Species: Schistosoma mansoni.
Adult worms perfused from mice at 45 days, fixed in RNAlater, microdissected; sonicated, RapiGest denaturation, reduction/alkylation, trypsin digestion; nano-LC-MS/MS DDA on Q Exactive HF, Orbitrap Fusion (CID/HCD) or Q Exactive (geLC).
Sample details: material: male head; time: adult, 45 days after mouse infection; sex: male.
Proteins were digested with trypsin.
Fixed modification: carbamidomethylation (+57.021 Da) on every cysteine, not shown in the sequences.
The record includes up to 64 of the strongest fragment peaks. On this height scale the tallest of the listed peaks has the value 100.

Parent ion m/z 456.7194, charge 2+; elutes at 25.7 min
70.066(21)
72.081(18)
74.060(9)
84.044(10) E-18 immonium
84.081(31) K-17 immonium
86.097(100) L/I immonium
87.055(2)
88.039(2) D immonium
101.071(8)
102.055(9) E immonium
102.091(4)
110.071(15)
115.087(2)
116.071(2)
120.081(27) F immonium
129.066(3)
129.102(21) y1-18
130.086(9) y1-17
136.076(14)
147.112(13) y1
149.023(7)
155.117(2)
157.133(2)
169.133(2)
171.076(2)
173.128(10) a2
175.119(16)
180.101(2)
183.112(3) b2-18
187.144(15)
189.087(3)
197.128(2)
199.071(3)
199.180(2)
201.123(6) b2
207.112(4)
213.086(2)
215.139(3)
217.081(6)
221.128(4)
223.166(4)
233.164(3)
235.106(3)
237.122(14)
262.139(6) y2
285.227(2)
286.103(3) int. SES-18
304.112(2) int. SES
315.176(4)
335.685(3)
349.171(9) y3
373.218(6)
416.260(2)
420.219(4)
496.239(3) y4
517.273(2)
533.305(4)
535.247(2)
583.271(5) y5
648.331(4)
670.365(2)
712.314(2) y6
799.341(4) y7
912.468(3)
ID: LSESFSDK (confidence 99%)
Formula: C39H61N9O16; Theoretical neutral mass: 911.4236 Da; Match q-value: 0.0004